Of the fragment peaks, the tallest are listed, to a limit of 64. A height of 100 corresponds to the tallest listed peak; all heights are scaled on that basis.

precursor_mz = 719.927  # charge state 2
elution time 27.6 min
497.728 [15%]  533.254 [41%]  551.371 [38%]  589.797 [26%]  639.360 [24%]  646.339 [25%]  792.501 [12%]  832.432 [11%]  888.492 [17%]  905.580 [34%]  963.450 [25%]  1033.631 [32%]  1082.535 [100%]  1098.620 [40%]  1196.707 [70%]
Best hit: NKYQIQIPLPPK (prob. 99%)
PTMs: none | Share of listed intensity explained: 40% | Bonds covered: 6 of 11 | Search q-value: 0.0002 | Taxon: Arabidopsis thaliana | Measured neutral mass: 1437.839 Da | Order taken from the database: N1-K2, Q6-I7, P8-L9, P10-K12
Assigned peaks:
y7 792.501
b7 888.492
y8 905.580
y9 1033.631
b9 1098.620
y10 1196.707

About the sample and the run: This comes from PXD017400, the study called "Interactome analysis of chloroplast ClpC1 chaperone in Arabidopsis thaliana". Organism(s): Arabidopsis thaliana. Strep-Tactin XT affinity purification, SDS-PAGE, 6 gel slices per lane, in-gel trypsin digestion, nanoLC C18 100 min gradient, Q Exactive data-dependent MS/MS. Sample details: material: rosette leaf, StrepTactin affinity eluate. The digestion used trypsin. The instrument in this experiment was Q Exactive.